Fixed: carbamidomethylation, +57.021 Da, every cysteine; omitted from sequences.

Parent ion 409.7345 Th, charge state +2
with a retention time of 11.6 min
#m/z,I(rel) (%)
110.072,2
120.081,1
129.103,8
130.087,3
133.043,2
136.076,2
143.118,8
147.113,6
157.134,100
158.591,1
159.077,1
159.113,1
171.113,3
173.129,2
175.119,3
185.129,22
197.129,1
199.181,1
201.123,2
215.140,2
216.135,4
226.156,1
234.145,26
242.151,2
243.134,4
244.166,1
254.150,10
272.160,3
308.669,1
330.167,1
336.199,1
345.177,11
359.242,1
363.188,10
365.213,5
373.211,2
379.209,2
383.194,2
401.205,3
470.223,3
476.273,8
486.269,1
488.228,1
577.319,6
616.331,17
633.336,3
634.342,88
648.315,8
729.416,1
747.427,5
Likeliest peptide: ALGTIESK
Probability: 0.99
Mods: none | Molecular formula: C35H63N9O13 | Theoretical neutral mass: 817.4545 Da | Mass error: -0.1 ppm | Bond coverage: 7 of 7 | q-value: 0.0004 | Neutral mass: 817.454 Da
Fragment matches: {"147.11": "y1", "234.15": "y2", "363.19": "y3", "476.27": "y4", "577.32": "y5", "634.34": "y6", "747.43": "y7", "185.13": "b2", "242.15": "b3", "129.10": "y1-18", "130.09": "y1-17", "216.14": "y2-18", "345.18": "y3-18", "616.33": "y6-18", "308.67": "y6-18^2", "729.42": "y7-18", "365.21": "y7-18^2", "157.13": "a2", "143.12": "internal LG-28", "159.08": "internal GT", "171.11": "internal LG", "197.13": "internal TI-18", "215.14": "internal TI", "243.13": "internal IE", "254.15": "internal LGT-18", "272.16": "internal LGT", "330.17": "internal IES", "401.21": "internal GTIE"}

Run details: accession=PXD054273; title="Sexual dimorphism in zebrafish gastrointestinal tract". Sample origin: Danio rerio. Sample details: material: gastrointestinal tract. Enzymatic digestion was performed using trypsin. Instrument = Q Exactive HF; fragmentation = HCD.